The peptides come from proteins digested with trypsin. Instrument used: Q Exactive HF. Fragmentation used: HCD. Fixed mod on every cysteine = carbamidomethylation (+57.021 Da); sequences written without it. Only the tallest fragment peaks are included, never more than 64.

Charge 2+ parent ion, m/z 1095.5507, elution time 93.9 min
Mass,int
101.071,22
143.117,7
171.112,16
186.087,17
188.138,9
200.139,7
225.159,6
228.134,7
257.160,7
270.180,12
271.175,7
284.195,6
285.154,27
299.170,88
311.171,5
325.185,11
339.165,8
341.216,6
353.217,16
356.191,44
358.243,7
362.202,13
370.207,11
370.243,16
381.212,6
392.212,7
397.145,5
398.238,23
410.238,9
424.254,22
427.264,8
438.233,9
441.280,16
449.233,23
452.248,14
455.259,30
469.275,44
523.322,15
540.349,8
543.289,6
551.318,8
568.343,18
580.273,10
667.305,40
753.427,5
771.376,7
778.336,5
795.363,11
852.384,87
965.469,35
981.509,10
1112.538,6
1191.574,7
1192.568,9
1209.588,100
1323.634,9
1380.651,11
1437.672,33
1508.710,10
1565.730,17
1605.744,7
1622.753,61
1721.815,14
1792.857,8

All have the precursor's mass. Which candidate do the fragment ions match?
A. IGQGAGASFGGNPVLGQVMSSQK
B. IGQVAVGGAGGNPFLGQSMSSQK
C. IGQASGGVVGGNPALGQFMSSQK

IGQVAVGGAGGNPFLGQSMSSQK, labeled B.

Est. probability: 99%
Fragment ions: 362.202 = y3, 449.233 = y4, 580.273 = y5, 667.305 = y6, 795.363 = y7, 852.384 = y8, 965.469 = y9, 1112.538 = y10, 1209.588 = y11, 1323.634 = y12, 1380.651 = y13, 1437.672 = y14, 1508.710 = y15, 1565.730 = y16, 1622.753 = y17, 1721.815 = y18, 1792.857 = y19, 171.112 = b2, 299.170 = b3, 398.238 = b4, 469.275 = b5, 568.343 = b6, 753.427 = b9, 981.509 = b12, 257.160 = y2-H2O, 778.336 = y7-NH3, 1191.574 = y11-H2O, 1192.568 = y11-NH3, 381.212 = b4-NH3, 452.248 = b5-NH3, 551.318 = b6-NH3, 143.117 = a2, 271.175 = a3, 370.243 = a4, 441.280 = a5, 540.349 = a6, 186.087 = internal GQ, 200.139 = internal QV-CO, 228.134 = internal QV, 270.180 = internal VAV, 285.154 = internal GQV, 356.191 = internal GQVA, 543.289 = internal PFLGQ, 101.071 = immonium Q